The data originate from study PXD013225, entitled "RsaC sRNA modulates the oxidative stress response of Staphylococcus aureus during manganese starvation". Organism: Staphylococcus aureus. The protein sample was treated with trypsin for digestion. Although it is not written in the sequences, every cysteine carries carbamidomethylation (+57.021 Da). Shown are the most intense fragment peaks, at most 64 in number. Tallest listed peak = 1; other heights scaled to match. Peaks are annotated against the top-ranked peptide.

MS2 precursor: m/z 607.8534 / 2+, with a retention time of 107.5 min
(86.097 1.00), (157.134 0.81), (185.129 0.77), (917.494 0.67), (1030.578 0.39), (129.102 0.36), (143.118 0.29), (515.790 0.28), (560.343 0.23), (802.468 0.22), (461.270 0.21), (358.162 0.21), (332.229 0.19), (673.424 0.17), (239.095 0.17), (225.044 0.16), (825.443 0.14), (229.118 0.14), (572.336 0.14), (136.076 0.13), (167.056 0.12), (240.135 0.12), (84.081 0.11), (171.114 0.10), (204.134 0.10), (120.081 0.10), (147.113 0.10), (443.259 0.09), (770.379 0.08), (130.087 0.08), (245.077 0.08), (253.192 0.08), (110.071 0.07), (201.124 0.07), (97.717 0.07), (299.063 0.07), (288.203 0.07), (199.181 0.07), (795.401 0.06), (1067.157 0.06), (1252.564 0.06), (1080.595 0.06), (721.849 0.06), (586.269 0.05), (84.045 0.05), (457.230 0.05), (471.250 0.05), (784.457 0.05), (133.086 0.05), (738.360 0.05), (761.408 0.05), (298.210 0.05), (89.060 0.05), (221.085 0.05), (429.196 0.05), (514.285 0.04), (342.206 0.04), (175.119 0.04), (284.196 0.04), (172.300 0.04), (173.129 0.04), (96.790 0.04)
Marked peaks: 147.113 is y1, 204.134 is y2, 332.229 is y3, 461.270 is y4, 560.343 is y5, 673.424 is y6, 802.468 is y7, 917.494 is y8, 1030.578 is y9, 515.790 is y9(2+), 572.336 is y10(2+), 185.129 is b2, 298.210 is b3, 129.102 is y1-18, 130.087 is y1-17, 443.259 is y4-18, 784.457 is y7-18, 157.134 is a2, 201.124 is int ID-28, 229.118 is int ID, 245.077 is int DE, 358.162 is int IDE, 457.230 is int DELV, 84.045 is Imm-E-18, 84.081 is Imm-K-17, 86.097 is Imm-L/I
Leading candidate: ALIDELVEKGK
Assignment confidence: confident
Modifications: none
Formula: C54H95N13O18
Calculated monoisotopic mass: 1213.6918 Da
Bonds covered: 10 of 10
Observed mass: 1213.692 Da